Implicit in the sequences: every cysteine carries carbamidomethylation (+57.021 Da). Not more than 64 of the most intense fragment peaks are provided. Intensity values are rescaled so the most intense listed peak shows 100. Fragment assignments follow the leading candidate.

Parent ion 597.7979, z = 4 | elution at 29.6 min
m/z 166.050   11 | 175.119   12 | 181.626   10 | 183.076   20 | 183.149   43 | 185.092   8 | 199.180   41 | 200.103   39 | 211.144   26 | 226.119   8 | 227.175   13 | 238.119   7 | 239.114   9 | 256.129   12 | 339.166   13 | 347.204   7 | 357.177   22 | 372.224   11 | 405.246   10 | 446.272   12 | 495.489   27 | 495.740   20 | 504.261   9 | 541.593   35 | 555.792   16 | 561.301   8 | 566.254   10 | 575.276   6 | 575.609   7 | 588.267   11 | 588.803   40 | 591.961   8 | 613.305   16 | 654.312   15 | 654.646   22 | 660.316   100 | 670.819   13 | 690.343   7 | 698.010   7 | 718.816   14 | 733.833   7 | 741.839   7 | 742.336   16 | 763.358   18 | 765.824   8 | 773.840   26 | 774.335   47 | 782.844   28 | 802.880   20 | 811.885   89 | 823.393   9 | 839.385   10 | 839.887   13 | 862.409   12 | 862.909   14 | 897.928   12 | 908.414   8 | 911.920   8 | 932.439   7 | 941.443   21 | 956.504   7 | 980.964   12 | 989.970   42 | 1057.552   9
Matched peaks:
| m/z | ion |
|---|---|
| 175.12 | y1+ +R |
| 405.25 | y7++ |
| 555.79 | y10++ +GED |
| 613.31 | y11++ +D |
| 670.82 | y12++ +D |
| 763.36 | y14++ +GQ |
| 811.89 | y15++ +P |
| 541.59 | y15+++ |
| 862.41 | y16++ +T |
| 575.28 | y16+++ |
| 897.93 | y17++ +A |
| 941.44 | y18++ +S |
| 989.97 | y19++ +P |
| 660.32 | y19+++ |
| 698.01 | y20+++ +L |
| 200.10 | b2+ +AQ |
| 802.88 | y15-H2O++ |
| 183.08 | b2-NH3+ |
| 183.15 | internal-PL-CO |
| 185.09 | internal-PS |
| 211.14 | internal-PL |
| 226.12 | internal-QP |
| 238.12 | internal-PSA-H2O |
| 256.13 | internal-PSA |
| 357.18 | internal-PSAT |
| 575.61 | y16+++ isotope |
| 862.91 | y16++ isotope |
What it could be:
  AQPLPSATPGQDDGEDAGRPRPR, probability 99%
Modifications: none | Elemental formula: C98H158N34O36 | Monoisotopic mass: 2387.1578 Da | Precursor error: +2.0 ppm | Explained intensity: 54% | Backbone bonds with an ion: 13 of 22 | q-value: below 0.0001
Another precursor seems to contribute: HTLDELNPQK (2+, m/z 597.81): b2+ 239.11, y3+ 372.22, b7+ 823.39, y8+ 956.50, y9+ 1057.55

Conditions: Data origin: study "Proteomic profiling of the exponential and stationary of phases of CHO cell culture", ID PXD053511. In terms of species, the sample is from Cricetulus griseus. Sample details: strain: CHO-K1GS (non-antibody producing); material: cell pellet; medium: CD FortiCHO with 4 mM L-glutamine; treatment: cycloheximide before harvest; dose: 100 µg/ml for 5 min; time: 96 h (exponential phase). The proteins underwent trypsin digestion. Mass spectrometer Orbitrap Eclipse, fragmentation HCD.